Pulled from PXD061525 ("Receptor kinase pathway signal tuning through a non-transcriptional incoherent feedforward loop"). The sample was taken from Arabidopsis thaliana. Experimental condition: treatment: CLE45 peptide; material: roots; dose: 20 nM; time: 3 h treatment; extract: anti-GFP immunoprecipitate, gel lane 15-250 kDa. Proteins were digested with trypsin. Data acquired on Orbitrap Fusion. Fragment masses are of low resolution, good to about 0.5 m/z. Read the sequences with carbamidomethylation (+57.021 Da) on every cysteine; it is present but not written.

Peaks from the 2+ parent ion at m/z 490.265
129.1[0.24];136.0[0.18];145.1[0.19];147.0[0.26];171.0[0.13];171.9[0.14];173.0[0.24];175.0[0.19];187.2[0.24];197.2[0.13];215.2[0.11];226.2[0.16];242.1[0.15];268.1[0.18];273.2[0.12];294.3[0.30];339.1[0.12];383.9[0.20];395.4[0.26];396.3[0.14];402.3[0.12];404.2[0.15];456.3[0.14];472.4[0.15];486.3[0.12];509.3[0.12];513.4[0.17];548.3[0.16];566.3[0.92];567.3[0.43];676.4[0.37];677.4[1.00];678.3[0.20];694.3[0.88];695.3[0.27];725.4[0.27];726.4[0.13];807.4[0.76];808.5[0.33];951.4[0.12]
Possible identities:
#1 ATLQGNTFK - 0.99
Modifications: none
Calculated mass: 978.5134 Da
Explained intensity: 54%
Bonds covered: 6 of 8
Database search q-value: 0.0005
Fragment ions: y1 at 147.0, y2 at 294.3, y4 at 509.3, y5 at 566.3, y6 at 694.3, y7 at 807.4, y7²⁺ at 404.2, b2 at 173.0, y1-H2O at 129.1, y5-H2O at 548.3, b3-H2O at 268.1, a2 at 145.1, y3 or y7-H2O²⁺ at 395.4, y5 M+1 at 567.3, y6 M+1 at 695.3, y7 M+1 at 808.5